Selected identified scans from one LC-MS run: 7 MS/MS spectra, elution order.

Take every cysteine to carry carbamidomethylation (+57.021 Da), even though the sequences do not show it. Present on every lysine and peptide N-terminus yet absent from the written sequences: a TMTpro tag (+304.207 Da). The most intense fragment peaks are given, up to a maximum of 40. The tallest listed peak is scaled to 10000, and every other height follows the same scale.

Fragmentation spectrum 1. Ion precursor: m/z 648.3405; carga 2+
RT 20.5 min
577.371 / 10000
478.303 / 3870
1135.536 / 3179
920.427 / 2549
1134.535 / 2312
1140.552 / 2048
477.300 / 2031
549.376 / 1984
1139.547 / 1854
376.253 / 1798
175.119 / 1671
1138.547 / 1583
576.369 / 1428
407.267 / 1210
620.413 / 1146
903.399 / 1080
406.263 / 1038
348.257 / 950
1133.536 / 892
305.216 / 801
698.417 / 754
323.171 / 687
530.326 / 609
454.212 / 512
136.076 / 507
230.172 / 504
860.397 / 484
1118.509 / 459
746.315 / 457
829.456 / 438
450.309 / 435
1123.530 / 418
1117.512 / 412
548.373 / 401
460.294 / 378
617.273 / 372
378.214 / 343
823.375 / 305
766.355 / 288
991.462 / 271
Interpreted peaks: 136.076 [Y immonium] | 175.119 [y1] | 305.216 [cleaved tag] | 323.171 [int. PGPA] | 348.257 [a1] | 376.253 [b1] | 454.212 [int. PGPAM] | 530.326 [b3] | 617.273 [int. PGPAMY] | 698.417 [b5] | 766.355 [y6] | 823.375 [y7] | 829.456 [b6] | 903.399 [y8-NH3] | 920.427 [y8]
Proposed peptide: APGPAMYER - 0.99
Calculated mass: 1294.6664 Da

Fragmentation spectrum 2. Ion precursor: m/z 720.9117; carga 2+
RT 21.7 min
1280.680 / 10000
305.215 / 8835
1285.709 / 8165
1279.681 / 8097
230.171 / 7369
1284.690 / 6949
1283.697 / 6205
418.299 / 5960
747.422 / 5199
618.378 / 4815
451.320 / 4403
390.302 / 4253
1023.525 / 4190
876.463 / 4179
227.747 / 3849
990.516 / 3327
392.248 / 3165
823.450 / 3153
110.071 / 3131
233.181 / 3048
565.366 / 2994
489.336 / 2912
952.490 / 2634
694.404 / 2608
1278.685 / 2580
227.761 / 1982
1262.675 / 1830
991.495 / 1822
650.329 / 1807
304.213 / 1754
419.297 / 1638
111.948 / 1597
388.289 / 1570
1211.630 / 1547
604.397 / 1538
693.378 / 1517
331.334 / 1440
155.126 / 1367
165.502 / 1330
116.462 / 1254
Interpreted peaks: 305.215 [cleaved tag] | 390.302 [a1] | 418.299 [b1] | 451.320 [y1] | 489.336 [b2] | 565.366 [y2] | 618.378 [b3] | 694.404 [y3] | 747.422 [b4] | 823.450 [y4] | 876.463 [b5] | 952.490 [y5] | 990.516 [b6] | 1023.525 [y6]
Proposed peptide: LAEEENK - 0.99
Calculated mass: 1439.8117 Da

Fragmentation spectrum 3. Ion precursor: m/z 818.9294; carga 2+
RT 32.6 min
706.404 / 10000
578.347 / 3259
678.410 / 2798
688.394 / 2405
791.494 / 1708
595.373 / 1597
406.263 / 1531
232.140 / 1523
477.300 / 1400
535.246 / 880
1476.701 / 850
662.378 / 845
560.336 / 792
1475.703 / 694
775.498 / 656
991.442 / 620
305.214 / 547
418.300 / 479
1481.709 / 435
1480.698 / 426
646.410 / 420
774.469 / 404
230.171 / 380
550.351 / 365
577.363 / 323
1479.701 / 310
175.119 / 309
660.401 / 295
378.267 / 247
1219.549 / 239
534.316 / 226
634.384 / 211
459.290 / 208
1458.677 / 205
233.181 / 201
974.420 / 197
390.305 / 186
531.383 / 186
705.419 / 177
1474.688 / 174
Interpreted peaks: 175.119 [y1] | 232.140 [y2] | 305.214 [cleaved tag] | 390.305 [a1] | 418.300 [b1] | 531.383 [b2] | 535.246 [y5] | 646.410 [b3] | 774.469 [b4] | 974.420 [y9-NH3] | 991.442 [y9] | 1219.549 [y11]
Proposed peptide: LIDQVNDTSDGR - 0.90
Calculated mass: 1635.8389 Da

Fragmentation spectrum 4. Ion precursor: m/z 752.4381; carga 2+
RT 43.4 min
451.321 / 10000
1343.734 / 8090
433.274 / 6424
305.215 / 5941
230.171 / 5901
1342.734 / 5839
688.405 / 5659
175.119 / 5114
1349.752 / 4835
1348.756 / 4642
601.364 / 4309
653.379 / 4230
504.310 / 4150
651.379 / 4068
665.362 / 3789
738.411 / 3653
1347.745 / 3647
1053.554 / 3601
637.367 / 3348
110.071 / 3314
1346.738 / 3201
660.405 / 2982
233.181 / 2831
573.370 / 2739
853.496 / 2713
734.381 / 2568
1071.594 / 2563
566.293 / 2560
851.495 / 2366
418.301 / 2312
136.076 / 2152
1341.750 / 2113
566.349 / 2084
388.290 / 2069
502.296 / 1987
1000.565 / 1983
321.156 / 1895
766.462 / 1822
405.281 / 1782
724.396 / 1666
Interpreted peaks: 305.215 [cleaved tag] | 405.281 [a1] | 433.274 [b1] | 451.321 [y1] | 504.310 [b2] | 566.349 [y2] | 651.379 [b3] | 653.379 [y3] | 738.411 [b4] | 766.462 [y4] | 851.495 [b5] | 853.496 [y5] | 1000.565 [y6] | 1053.554 [b7] | 1071.594 [y7]
Proposed peptide: QAFSLSDK - 0.99
Calculated mass: 1502.8590 Da

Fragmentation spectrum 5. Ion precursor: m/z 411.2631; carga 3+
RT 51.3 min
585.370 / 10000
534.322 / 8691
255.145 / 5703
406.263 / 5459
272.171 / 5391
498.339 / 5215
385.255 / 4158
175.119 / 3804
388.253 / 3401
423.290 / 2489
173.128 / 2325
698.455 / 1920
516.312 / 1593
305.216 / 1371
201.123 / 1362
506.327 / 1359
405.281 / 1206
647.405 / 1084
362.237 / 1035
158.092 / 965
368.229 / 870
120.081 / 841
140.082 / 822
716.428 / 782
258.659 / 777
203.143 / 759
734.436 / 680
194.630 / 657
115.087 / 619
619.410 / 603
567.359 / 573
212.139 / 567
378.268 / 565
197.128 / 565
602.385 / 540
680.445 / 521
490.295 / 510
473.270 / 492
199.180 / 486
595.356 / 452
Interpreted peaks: 158.092 [y1-NH3] | 173.128 [int. LS-CO] | 175.119 [y1] | 201.123 [int. LS] | 255.145 [y2-NH3] | 272.171 [y2] | 305.216 [cleaved tag] | 368.229 [y3-NH3] | 378.268 [a1] | 385.255 [y3] | 406.263 [b1] | 498.339 [y4] | 506.327 [a2] | 516.312 [b2-H2O] | 534.322 [b2] | 567.359 [y5-H2O] | 585.370 [y5] | 619.410 [a3] | 647.405 [b3] | 680.445 [y6-H2O] | 698.455 [y6] | 716.428 [b4-H2O] | 734.436 [b4]
Proposed peptide: TQLSLLPR - 0.99
Calculated mass: 1230.7621 Da

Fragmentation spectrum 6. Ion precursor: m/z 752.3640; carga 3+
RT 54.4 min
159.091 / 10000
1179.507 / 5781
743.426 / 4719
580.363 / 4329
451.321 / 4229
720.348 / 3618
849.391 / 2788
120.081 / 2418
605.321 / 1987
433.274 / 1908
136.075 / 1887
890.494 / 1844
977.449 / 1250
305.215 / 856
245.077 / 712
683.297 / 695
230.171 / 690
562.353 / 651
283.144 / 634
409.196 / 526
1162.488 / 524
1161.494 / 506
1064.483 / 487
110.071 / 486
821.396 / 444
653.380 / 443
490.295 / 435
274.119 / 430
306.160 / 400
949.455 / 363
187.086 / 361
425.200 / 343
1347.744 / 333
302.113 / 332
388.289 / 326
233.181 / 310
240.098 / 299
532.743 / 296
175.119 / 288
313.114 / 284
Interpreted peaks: 120.081 [F immonium] | 136.075 [Y immonium] | 159.091 [W immonium] | 245.077 [int. DE] | 274.119 [int. DW-CO] | 302.113 [int. DW] | 305.215 [cleaved tag] | 433.274 [b1] | 451.321 [y1] | 490.295 [b2] | 562.353 [y2-H2O] | 580.363 [y2] | 605.321 [b3] | 720.348 [b4] | 743.426 [y3] | 821.396 [a5] | 849.391 [b5] | 890.494 [y4] | 949.455 [a6] | 977.449 [b6] | 1064.483 [b7] | 1161.494 [b8-H2O] | 1162.488 [b8-NH3] | 1179.507 [b8]
Proposed peptide: QGDDEQSDWFYEK - 0.99
Calculated mass: 2254.0675 Da

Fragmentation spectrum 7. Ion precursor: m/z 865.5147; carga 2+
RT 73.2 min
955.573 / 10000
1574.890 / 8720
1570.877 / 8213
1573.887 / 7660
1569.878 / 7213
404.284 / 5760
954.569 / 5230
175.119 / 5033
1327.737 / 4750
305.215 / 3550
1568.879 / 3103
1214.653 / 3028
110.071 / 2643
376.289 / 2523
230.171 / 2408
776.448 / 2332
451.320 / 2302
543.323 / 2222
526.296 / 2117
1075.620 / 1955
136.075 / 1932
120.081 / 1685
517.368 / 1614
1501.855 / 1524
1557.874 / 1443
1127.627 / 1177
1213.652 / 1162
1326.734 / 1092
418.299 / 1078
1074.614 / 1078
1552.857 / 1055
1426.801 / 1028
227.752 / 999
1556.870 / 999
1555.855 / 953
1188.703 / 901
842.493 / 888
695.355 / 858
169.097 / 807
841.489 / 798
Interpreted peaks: 175.119 [y1] | 305.215 [cleaved tag] | 376.289 [a1] | 404.284 [b1] | 517.368 [b2] | 526.296 [y5-NH3] | 543.323 [y5] | 776.448 [b5] | 841.489 [y8] | 954.569 [y9] | 1074.614 [b8] | 1213.652 [y12] | 1326.734 [y13]
Proposed peptide: VLSGDLGQLPTGIR - 0.99
Calculated mass: 1729.0059 Da

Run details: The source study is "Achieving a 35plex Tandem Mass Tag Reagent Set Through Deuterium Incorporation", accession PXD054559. In terms of species, the sample is from Homo sapiens. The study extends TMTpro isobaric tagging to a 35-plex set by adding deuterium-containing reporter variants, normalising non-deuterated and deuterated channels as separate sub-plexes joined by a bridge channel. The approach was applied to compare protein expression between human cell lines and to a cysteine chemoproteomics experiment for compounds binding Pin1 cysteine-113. The sample: material: cells. Protease used: trypsin. Acquired with HCD fragmentation.